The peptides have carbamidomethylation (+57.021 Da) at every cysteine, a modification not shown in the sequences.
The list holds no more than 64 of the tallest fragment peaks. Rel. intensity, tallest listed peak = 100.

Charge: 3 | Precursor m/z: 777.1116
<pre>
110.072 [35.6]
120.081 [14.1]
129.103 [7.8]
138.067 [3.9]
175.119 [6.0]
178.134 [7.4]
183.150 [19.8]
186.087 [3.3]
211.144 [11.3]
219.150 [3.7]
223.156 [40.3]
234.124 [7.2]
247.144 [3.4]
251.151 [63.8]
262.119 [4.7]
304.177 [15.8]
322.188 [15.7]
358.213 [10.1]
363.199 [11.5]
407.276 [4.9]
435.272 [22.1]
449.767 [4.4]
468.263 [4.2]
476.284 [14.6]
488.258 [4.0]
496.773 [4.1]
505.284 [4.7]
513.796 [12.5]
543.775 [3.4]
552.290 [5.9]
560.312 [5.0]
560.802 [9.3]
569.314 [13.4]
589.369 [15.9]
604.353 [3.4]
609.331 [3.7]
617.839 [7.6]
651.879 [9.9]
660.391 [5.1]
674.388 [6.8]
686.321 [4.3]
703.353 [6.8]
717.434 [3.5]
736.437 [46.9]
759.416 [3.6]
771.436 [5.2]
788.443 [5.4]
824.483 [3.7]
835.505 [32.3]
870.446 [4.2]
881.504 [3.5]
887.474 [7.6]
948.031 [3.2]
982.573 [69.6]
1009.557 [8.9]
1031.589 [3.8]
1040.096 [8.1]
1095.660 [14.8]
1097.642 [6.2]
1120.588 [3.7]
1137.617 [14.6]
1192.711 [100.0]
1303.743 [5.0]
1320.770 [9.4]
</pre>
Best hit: HLAIKNFGQQPIFVFLLSTR - high
Elemental formula: C111H173N29O26 | Precursor mass error: +1.0 ppm | Bond coverage: 15 of 19
Ion assignments: {"110.072": "imm H", "120.081": "imm F", "175.119": "y1", "183.150": "PI-28 internal", "186.087": "GQ internal", "211.144": "PI internal", "219.150": "FV-28 internal", "223.156": "a2", "234.124": "NF-28 internal", "247.144": "FV internal", "251.151": "b2", "262.119": "NF internal", "304.177": "b3-18", "322.188": "b3", "358.213": "PIF internal", "363.199": "y3", "407.276": "a4", "435.272": "b4", "476.284": "y4", "496.773": "b9-17(2+)", "505.284": "b9(2+)", "560.312": "b10-18(2+)", "560.802": "b10-17(2+)", "569.314": "b10(2+)", "589.369": "y5", "604.353": "PIFVF internal", "609.331": "b11-17(2+)", "617.839": "b11(2+)", "651.879": "y11-18(2+)", "674.388": "b12(2+)", "717.434": "PIFVFL internal", "736.437": "y6", "771.436": "p-17(3+)", "788.443": "b14-18(2+)", "824.483": "b7", "835.505": "y7", "881.504": "b8", "948.031": "y16(2+)", "982.573": "y8", "1009.557": "b9", "1031.589": "y18-17(2+)", "1040.096": "y18(2+)", "1095.660": "y9", "1120.588": "b10-17", "1137.617": "b10", "1192.711": "y10", "1303.743": "y11-17", "1320.770": "y11"}

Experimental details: Derived from Homo sapiens. The digestion used trypsin. Fragment ions were generated by HCD.